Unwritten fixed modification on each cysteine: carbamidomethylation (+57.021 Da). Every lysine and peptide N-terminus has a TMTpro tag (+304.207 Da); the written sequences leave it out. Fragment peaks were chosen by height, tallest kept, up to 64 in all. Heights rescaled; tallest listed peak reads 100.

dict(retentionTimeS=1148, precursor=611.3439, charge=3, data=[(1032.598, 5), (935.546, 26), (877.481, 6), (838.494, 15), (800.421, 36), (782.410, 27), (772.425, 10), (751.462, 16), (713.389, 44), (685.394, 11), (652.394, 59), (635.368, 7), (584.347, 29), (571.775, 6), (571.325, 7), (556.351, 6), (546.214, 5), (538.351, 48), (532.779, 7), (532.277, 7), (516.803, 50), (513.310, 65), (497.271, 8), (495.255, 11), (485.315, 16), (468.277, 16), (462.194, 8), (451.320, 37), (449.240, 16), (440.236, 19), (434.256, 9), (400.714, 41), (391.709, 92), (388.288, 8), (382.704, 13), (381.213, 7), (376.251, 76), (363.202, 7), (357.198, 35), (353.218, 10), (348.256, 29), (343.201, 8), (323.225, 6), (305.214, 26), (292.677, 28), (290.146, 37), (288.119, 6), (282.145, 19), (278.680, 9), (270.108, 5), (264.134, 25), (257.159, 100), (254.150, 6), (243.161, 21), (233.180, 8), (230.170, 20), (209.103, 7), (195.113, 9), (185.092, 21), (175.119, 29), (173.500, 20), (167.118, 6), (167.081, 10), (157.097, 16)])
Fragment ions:
157.097 → internal SP-CO
167.081 → internal SP-H2O
167.118 → internal PP-CO
185.092 → internal SP
195.113 → internal PP
209.103 → internal HA
257.159 → b2++
264.134 → internal SPP-H2O
270.108 → internal AES-H2O
282.145 → internal SPP
288.119 → internal AES
292.677 → b3++
305.214 → intact tag
348.256 → a1
357.198 → b4++
376.251 → b1
381.213 → internal PPSV
391.709 → b5-H2O++
400.714 → b5++
440.236 → b6-H2O++
449.240 → b6++
451.320 → y1
468.277 → y6++
485.315 → a2
495.255 → internal PPSVN
513.310 → b2
516.803 → y7++
532.277 → b8-H2O++
532.779 → b8-H2O++ isotope
538.351 → y2
556.351 → a3
584.347 → b3
635.368 → y3-NH3
652.394 → y3
685.394 → a4
713.389 → b4
751.462 → y4
772.425 → a5
782.410 → b5-H2O
800.421 → b5
838.494 → y5
935.546 → y6
1032.598 → y7
Best candidate: AHAESPPSVNSK
Estimated confidence: 99%
Modifications: only the fixed ones
Chemical formula: C67[13C]14H132N18[15N]4O25
Calculated monoisotopic mass: 1831.0085 Da
Precursor error: +0.7 ppm
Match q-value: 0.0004
Protein: Calcium uptake protein 1, mitochondrial (Micu1, Q6P6Q9)
Location: 55-66
Taxon: Rattus norvegicus
Observed mass: 1831.010 Da

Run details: The sample was prepared from Rattus norvegicus. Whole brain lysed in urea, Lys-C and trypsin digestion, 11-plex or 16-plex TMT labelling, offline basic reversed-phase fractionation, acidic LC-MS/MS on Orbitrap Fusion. The peptides result from digestion with trypsin. Instrument: Orbitrap Fusion; fragmentation: HCD.